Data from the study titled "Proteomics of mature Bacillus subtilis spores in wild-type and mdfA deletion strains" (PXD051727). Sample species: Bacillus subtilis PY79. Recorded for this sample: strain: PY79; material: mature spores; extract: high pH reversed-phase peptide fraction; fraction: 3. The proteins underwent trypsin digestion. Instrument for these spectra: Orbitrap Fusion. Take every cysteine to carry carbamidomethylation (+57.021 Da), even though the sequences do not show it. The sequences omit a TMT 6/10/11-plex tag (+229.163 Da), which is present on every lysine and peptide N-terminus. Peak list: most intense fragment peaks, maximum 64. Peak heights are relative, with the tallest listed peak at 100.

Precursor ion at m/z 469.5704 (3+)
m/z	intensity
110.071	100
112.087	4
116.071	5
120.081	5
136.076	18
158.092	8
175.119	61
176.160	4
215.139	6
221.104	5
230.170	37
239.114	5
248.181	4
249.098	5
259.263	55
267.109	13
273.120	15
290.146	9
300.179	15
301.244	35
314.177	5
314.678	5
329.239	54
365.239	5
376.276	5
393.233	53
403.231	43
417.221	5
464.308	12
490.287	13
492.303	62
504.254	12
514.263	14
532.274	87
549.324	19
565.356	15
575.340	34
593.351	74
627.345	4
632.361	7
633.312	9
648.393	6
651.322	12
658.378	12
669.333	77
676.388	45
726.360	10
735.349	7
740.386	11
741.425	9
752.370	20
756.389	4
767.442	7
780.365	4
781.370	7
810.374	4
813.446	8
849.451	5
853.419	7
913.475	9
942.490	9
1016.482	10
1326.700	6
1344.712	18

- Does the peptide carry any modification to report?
  No, none.

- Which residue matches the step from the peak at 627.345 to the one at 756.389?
  Measured gap 129.044 versus residue mass 129.043: a match to glutamate (E).

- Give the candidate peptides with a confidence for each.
  1. YPHEFSGGQR (prob. 99%)

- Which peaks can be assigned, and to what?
  immonium H 110.071 | immonium R-NH3 112.087 | immonium F 120.081 | immonium Y 136.076 | y1-NH3 158.092 | y1 175.119 | tag ion 230.170 | b3++ 314.177 | a1 365.239 | b1 393.233 | y4 417.221 | b2 490.287 | y5 504.254 | b3 627.345 | y6-H2O 633.312 | y6 651.322 | b4 756.389 | y7 780.365

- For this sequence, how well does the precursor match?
  Referenced to the computed m/z of 469.5720, the error is -3.4 ppm.

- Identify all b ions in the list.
  b1, b2, b3 and b4.